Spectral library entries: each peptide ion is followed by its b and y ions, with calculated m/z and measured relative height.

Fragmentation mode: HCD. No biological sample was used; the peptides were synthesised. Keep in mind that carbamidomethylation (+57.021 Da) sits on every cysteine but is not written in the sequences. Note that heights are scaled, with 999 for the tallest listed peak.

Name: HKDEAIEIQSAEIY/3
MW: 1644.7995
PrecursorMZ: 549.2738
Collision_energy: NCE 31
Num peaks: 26
182.08 999 y1
266.16 28 b2
295.17 205 y2
347.68 11 b6++
381.19 8 b3
412.20 109 b7++
424.21 7 y3
468.74 141 b8++
495.24 8 y4
510.23 18 b4
532.77 160 b9++
576.29 184 b10++
581.27 64 b5
582.28 15 y5
611.81 129 b11++
676.33 317 b12++
694.35 128 b6
732.87 25 b13++
823.39 178 b7
936.48 145 b8
952.46 17 y8
1064.54 73 b9
1065.55 48 y9
1151.57 15 b10
1222.61 24 b11
1351.65 60 b12

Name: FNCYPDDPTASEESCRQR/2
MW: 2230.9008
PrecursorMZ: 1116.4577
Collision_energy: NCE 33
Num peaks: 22
175.12 26 y1
262.12 25 b2
303.18 11 y2
422.15 58 b3
561.75 7 y9++
585.21 14 b4
612.28 4 y10++
660.80 999 y11++
706.34 16 y5
718.32 147 y12++
824.35 37 y14++
835.38 10 y6
905.89 15 y15++
912.32 19 b7
964.43 4 y7
985.90 8 y16++
1029.40 4 b17++
1042.92 7 y17++
1051.46 7 y8
1320.60 72 y11
1435.62 4 y12
1647.70 7 y14

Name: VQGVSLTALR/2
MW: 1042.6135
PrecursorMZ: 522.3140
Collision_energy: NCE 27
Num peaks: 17
175.12 19 y1
228.13 370 b2
285.16 135 b3
288.20 12 y2
330.71 2 y6++
359.24 22 y3
380.24 3 y7++
384.22 48 b4
460.29 90 y4
471.26 4 b5
472.78 85 y9++
573.37 60 y5
584.34 4 b6
660.40 355 y6
759.47 69 y7
816.49 999 y8
944.55 28 y9

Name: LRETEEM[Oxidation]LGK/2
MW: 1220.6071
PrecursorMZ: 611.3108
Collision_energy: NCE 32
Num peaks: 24
147.11 352 y1
204.13 999 y2
270.19 88 b2
315.17 15 b5++
317.22 318 y3
361.67 10 y6++
379.69 101 b6++
399.24 42 b3
412.20 43 y7++
453.21 178 b7++
464.25 107 y4
500.28 70 b4
509.75 13 b8++
538.26 26 b9++
554.77 23 y9++
593.30 78 y5
629.33 242 b5
722.34 20 y6
758.37 492 b6
823.39 31 y7
905.40 372 b7
952.43 57 y8
1018.49 148 b8
1075.51 150 b9

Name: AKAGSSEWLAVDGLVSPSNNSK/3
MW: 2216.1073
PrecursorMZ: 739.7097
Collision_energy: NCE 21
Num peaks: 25
147.11 78 y1
200.14 49 b2
323.66 90 y6++
367.18 37 y7++
501.26 86 b10++
550.79 54 b11++
608.30 65 b12++
608.81 72 y12++
636.81 134 b13++
644.33 39 y13++
646.32 380 y6
693.36 296 b14++
733.35 999 y7
742.89 190 b15++
786.41 91 b16++
832.42 386 y8
834.93 55 b17++
930.47 98 b9
1001.51 99 b10
1002.52 93 y10
1100.57 67 b11
1117.55 95 y11
1216.62 49 y12
1272.62 57 b13
1385.71 48 b14

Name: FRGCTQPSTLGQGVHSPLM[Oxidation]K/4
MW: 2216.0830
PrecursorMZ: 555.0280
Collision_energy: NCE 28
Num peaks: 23
147.11 78 y1
294.15 22 y2
311.64 77 b5++
361.20 18 b3
364.69 32 y6++
375.67 215 b6++
467.71 29 b8++
489.93 482 y14+++
504.29 98 y4
521.23 122 b4
535.28 316 y10++
591.32 67 y5
591.82 130 y11++
603.29 21 b11++
622.28 188 b5
642.34 257 y12++
685.86 205 y13++
691.00 26 b19+++
728.38 78 y6
734.38 999 y14++
750.34 387 b6
884.47 40 y8
1069.55 34 y10

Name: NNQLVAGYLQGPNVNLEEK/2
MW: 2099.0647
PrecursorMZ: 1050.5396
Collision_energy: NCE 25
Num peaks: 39
147.11 44 y1
229.09 98 b2
276.16 106 y2
357.15 510 b3
405.20 136 y3
470.24 725 b4
518.28 97 y4
569.30 474 b5
632.33 313 y5
640.34 231 b6
697.36 95 b7
731.39 45 y6
766.39 13 y14++
815.93 20 y15++
845.44 12 y7
860.43 220 b8
872.47 19 y16++
936.50 59 y17++
942.49 288 y8
973.51 207 b9
993.52 40 y18++
999.51 999 y9
1101.57 186 b10
1127.57 373 y10
1158.59 85 b11
1240.65 503 y11
1255.64 8 b12
1369.69 17 b13
1403.72 199 y12
1460.74 769 y13
1468.75 84 b14
1531.78 991 y14
1582.80 17 b15
1630.84 402 y15
1695.88 33 b16
1743.93 143 y16
1824.92 18 b17
1871.99 7 y17
1953.97 10 b18

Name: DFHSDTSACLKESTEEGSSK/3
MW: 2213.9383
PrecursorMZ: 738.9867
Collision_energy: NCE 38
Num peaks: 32
147.11 464 y1
161.09 21 y3++
234.14 670 y2
321.18 304 y3
378.20 818 y4
400.16 999 b3
431.17 19 b8++
487.19 264 b4
507.24 499 y5
511.19 25 b9++
541.25 128 y10++
597.80 19 y11++
602.22 305 b5
636.28 250 y6
677.81 78 y12++
703.27 246 b6
713.33 30 y13++
737.33 290 y7
756.85 29 y14++
790.30 183 b7
807.37 129 y15++
824.36 833 y8
861.34 261 b8
864.88 83 y16++
908.40 248 y17++
953.41 948 y9
976.93 56 y18++
1021.37 242 b9
1081.50 489 y10
1134.45 89 b10
1194.58 189 y11
1354.62 68 y12

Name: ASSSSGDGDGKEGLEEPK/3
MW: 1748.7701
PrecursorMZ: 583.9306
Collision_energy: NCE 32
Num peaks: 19
147.11 133 y1
159.08 443 b2
187.11 22 y3++
244.17 999 y2
373.21 87 y3
493.76 135 y9++
502.25 115 y4
579.79 272 y11++
615.33 44 y5
637.30 143 y12++
665.81 477 y13++
672.36 215 y6
709.33 755 y14++
752.84 677 y15++
796.36 939 y16++
801.40 235 y7
839.87 220 y17++
986.52 133 y9
1158.56 88 y11

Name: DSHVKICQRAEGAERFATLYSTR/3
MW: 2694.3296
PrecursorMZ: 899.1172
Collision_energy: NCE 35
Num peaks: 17
175.12 664 y1
276.17 61 y2
340.13 999 b3
363.20 36 y3
439.19 346 b4
526.26 56 y4
557.80 232 y9++
639.35 51 y5
680.37 68 b6
686.35 582 y12++
740.39 63 y6
786.39 146 y14++
811.43 93 y7
869.43 254 b15++
958.50 130 y8
978.48 62 b17++
1129.08 63 y19++

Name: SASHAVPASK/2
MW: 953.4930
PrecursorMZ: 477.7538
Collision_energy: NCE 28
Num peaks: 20
147.11 263 y1
159.08 146 b2
234.14 297 y2
246.11 55 b3
305.18 49 y3
325.67 62 b7++
355.20 623 y7++
383.17 175 b4
398.72 999 y8++
402.23 678 y4
434.24 140 y9++
454.20 374 b5
501.30 243 y5
553.27 690 b6
572.34 532 y6
650.33 58 b7
709.40 132 y7
721.36 171 b8
796.43 183 y8
808.39 99 b9

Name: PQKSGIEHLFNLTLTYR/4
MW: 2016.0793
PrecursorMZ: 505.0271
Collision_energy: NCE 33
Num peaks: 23
175.12 170 y1
220.12 18 y3++
226.12 213 b2
276.66 44 y4++
338.18 151 y2
354.21 44 b3
379.87 20 b10+++
417.89 205 b11+++
439.23 906 y3
441.25 81 b4
489.26 65 b13+++
495.77 284 b9++
507.28 26 y12+++
526.29 19 y13+++
552.31 999 y4
555.30 57 y14+++
569.31 211 b10++
611.35 26 b6
626.33 934 b11++
653.36 420 y5
682.87 288 b12++
733.39 70 b13++
766.45 35 y6

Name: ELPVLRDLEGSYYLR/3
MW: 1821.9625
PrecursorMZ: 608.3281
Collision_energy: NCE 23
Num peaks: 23
175.12 10 y1
243.13 140 b2
288.20 13 y2
307.67 20 y4++
340.19 3 b3
351.18 10 y5++
379.70 16 y6++
412.24 66 b7++
444.22 7 y7++
451.27 57 y3
468.78 3 b8++
533.30 3 b9++
614.33 55 y4
636.32 62 y10++
692.86 118 y11++
701.36 25 y5
742.40 66 y12++
758.38 147 y6
790.93 999 y13++
823.47 18 b7
887.43 63 y7
936.55 3 b8
1000.51 3 y8